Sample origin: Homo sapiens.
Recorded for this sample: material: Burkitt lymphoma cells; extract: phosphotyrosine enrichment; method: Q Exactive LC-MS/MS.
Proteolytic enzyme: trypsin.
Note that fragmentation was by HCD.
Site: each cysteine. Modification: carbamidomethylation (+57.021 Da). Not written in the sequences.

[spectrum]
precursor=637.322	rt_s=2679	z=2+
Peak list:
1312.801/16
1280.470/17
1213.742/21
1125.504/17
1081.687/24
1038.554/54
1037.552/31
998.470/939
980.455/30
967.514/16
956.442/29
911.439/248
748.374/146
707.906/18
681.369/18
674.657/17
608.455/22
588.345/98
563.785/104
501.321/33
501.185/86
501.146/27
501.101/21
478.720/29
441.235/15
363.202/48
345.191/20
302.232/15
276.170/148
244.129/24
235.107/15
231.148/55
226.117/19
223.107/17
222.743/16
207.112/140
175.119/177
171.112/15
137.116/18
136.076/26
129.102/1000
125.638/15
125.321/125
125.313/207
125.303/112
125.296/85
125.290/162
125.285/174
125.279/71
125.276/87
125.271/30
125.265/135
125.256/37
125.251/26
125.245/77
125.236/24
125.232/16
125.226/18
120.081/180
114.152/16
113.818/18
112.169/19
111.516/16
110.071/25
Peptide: FKSYCSNLVR
Conf.: near certain
Other contenders: n/a
Theoretical neutral mass: 1272.6285 Da
Share of listed intensity explained: 39%
From protein: FACT complex subunit SPT16 (SUPT16H, Q9Y5B9)
Protein positions: 279-288
Observed mass: 1272.629 Da
Order taken from the database: S6-V9
Peak labels:
175.12 → y(1)
588.35 → y(5)
748.37 → y(6)
911.44 → y(7)
998.47 → y(8)
563.79 → y(9)++
276.17 → b(2)
363.20 → b(3)
980.46 → y(8)-H2O
345.19 → b(3)-H2O
120.08 → imm. F
136.08 → imm. Y